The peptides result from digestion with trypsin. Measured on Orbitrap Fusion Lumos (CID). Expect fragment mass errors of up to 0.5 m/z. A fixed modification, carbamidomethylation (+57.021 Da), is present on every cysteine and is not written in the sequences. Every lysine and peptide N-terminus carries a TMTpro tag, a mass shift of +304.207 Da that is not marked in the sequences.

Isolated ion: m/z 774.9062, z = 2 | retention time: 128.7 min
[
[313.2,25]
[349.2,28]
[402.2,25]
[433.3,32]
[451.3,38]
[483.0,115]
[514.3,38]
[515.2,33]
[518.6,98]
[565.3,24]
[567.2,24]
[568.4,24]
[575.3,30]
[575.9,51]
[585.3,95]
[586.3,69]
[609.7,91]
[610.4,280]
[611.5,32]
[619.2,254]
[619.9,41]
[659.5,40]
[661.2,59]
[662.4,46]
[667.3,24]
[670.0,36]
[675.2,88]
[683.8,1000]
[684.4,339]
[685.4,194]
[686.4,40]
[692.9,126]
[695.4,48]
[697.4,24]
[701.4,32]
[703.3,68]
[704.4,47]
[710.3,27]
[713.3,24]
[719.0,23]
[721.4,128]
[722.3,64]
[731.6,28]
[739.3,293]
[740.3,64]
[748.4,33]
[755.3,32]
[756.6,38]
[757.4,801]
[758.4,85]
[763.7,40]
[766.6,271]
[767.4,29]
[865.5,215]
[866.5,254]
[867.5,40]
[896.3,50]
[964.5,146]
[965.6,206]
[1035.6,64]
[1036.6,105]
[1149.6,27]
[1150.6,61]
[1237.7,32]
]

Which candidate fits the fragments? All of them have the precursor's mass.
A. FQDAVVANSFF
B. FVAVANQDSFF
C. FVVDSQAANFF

Answer: A
Matched b and y ion counts: 10 for A, 5 for B and 2 for C.

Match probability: 99%
Explained peaks: y6 684.4; b5 865.5; y6 iso1 685.4; b6 964.5; y5 585.3; b7 1035.6; b3 695.4; y4 514.3; b4-H2O 748.4; b8 1149.6; y2 313.2; y5-H2O 567.2